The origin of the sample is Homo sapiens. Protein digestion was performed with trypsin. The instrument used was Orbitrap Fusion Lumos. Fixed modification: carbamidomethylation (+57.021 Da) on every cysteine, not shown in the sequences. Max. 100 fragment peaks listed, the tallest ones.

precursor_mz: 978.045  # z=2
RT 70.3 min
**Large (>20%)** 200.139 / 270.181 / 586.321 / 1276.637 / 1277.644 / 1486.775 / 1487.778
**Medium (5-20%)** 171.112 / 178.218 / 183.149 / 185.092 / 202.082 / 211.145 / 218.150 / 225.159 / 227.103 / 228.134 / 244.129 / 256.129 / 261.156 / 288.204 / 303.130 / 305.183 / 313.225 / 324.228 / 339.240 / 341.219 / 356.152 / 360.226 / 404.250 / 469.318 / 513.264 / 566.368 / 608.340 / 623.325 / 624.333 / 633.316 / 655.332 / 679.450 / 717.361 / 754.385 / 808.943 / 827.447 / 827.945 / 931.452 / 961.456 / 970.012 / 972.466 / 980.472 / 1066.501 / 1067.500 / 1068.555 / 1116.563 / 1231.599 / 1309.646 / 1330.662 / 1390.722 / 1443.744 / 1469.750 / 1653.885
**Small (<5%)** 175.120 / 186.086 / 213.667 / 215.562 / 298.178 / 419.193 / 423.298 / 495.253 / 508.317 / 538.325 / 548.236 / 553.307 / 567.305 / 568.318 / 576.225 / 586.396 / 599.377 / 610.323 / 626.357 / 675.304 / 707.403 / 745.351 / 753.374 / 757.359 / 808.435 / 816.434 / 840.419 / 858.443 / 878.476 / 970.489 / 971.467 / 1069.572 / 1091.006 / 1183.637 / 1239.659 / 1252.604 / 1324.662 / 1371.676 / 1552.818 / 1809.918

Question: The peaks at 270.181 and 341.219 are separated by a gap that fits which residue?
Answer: Taking the difference yields 71.038, in agreement with alanine (A), residue mass 71.037.

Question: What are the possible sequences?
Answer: IGVAKPLPLSPEEGYVSAK
P(correct): 99%
Close rivals: none close

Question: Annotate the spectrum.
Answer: b2 = 171.112, y2-H2O = 200.139, y2 = 218.150, internal-GVA = 228.134, b3 = 270.181, internal-PLS = 298.178, y3 = 305.183, a4 = 313.225, internal-LPL = 324.228, internal-KPL = 339.240, b4 = 341.219, y4 = 404.250, b5 = 469.318, b6 = 566.368, y5 = 567.305, internal-PEEGY = 576.225, y6 = 624.333, b7 = 679.450, y7 = 753.374, y9-H2O = 961.456, y10 = 1066.501, y12 = 1276.637, y14-NH3 = 1469.750, y14 = 1486.775
Probable co-eluting peptide: SNTPILVDGKDVMPEVNK (2+, m/z 978.51): b2 = 202.082, y2 = 261.156, b3 = 303.130, y3 = 360.226, b5 = 513.264, y5 = 586.321, y6 = 717.361, y8 = 931.452, y10 = 1116.563, y11 = 1231.599, b12 = 1239.659, y12 = 1330.662, y13 = 1443.744, y15 = 1653.885